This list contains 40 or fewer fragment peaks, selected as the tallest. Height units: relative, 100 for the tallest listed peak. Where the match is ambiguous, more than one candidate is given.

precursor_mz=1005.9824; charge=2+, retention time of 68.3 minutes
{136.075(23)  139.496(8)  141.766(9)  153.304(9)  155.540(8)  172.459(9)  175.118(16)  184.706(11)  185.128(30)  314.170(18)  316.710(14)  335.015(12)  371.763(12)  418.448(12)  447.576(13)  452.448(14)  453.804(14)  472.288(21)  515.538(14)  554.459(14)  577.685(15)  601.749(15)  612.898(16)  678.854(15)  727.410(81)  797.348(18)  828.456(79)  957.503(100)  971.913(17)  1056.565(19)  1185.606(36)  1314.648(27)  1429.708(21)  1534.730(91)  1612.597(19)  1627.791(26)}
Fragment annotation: 175.118 y(1), 727.410 y(6), 828.456 y(7), 957.503 y(8), 1056.565 y(9), 1185.606 y(10), 1314.648 y(11), 1534.730 y(13), 185.128 b(2), 314.170 b(3), 136.075 Y immonium
Plausible peptides:
  LAEYGYEEVETPQVLDR (99%)
Mods: none
Elemental formula: C89H135N21O32
Monoisotopic mass: 2009.9582 Da
Precursor mass error: -4.0 ppm
From protein: Threonine--tRNA ligase (thrS, A0A2K8UF01)
Taxon: Candidatus Thiodictyon
Observed mass: 2009.950 Da
Order not shown by the fragments: L1-A2, G5-Y6, P12-D16

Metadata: The sample derives from Candidatus Thiodictyon syntrophicum str. Cad16. The sample: strain: Cad16T; genome: GCA_002813775.1; material: cells from in situ dialysis bag culture; medium: autotrophic Pfennig's medium II; setting: Lake Cadagno chemocline, in situ. Digested with trypsin. For these measurements the instrument was Q Exactive and fragmentation was done by HCD.